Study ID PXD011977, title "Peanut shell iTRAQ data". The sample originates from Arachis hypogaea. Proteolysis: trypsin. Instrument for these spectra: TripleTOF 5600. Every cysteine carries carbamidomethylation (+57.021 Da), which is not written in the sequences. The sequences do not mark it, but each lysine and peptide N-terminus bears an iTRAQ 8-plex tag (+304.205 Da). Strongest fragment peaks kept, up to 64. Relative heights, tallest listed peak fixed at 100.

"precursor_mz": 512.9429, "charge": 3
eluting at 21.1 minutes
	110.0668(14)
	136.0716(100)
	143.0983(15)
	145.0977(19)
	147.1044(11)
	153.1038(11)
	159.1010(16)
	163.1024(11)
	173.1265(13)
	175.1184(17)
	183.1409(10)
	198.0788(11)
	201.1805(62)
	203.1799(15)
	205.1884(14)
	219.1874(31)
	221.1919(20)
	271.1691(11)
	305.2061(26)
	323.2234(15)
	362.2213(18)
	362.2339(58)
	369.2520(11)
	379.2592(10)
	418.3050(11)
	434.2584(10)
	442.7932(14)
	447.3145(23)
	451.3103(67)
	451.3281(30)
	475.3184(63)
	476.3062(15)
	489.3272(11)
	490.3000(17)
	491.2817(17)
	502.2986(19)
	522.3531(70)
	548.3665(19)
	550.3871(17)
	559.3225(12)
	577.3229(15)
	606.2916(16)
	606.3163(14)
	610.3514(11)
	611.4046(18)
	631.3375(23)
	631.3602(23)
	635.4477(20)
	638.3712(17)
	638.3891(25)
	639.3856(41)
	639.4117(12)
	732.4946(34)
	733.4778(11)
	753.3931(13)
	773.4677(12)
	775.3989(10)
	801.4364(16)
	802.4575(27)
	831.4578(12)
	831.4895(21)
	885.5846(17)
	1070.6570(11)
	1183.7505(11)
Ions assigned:
ion	m/z
y1	175.12
y4	502.30
y5	631.34
y7	831.46
b1	362.23
b2	490.30
b3	577.32
b3-H2O	559.32
b5-H2O	775.40
Possible identities: {"GQSESIEDVLR": "90%"}
Modifications: only the fixed ones
Calculated monoisotopic mass: 1535.8098 Da
Precursor error: -1.9 ppm
Share of listed intensity explained: 13%
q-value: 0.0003
Neutral mass: 1535.807 Da
Residues the ladder does not order: S5-I6, D8-L10